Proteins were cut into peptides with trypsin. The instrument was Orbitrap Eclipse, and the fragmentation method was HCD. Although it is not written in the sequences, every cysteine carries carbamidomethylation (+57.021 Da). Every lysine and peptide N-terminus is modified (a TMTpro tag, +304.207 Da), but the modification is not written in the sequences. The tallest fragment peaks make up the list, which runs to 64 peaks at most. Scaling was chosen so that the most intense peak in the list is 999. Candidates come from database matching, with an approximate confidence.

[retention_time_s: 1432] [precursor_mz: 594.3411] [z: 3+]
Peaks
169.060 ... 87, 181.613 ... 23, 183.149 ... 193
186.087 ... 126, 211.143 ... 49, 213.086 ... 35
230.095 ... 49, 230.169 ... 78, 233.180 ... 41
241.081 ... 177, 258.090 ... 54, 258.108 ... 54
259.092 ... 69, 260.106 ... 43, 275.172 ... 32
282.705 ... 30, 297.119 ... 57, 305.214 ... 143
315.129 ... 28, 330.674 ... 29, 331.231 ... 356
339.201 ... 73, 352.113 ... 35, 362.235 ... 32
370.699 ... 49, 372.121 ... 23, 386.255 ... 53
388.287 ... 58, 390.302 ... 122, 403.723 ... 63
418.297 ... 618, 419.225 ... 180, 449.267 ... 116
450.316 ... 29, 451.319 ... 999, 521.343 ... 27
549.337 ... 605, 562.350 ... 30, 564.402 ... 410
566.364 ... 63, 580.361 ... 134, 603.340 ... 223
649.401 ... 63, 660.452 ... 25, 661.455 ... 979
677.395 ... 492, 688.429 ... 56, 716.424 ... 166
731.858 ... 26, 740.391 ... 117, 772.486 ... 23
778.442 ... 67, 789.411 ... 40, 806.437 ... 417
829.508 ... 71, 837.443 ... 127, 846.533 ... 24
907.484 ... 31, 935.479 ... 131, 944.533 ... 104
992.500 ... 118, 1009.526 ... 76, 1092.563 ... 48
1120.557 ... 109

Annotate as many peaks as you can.
y1 at 451.319, y2 at 564.402, y2^2 at 282.705, y3 at 661.455, y3^2 at 331.231, y5 at 846.533, b1 at 418.297, b2 at 549.337, b3 at 677.395, b4 at 806.437, b5 at 935.479, b6 at 992.500, b7 at 1120.557, y4-NH3 at 772.486, y5-NH3 at 829.508, b4-NH3 at 789.411, a1 at 390.302, a2 at 521.343, a3 at 649.401, a4 at 778.442, a5 at 907.484, a7 at 1092.563, internal-PL-CO at 183.149, internal-GQ at 186.087, internal-PL at 211.143, internal-EE-H2O at 241.081, internal-QE at 258.108, internal-EE at 259.092, internal-MQ at 260.106, internal-EGQ-H2O at 297.119, internal-EGQ at 315.129, internal-QPL at 339.201, cleaved tag at 305.214

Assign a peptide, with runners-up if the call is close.
IMQEEGQPLK
Reliability: 0.99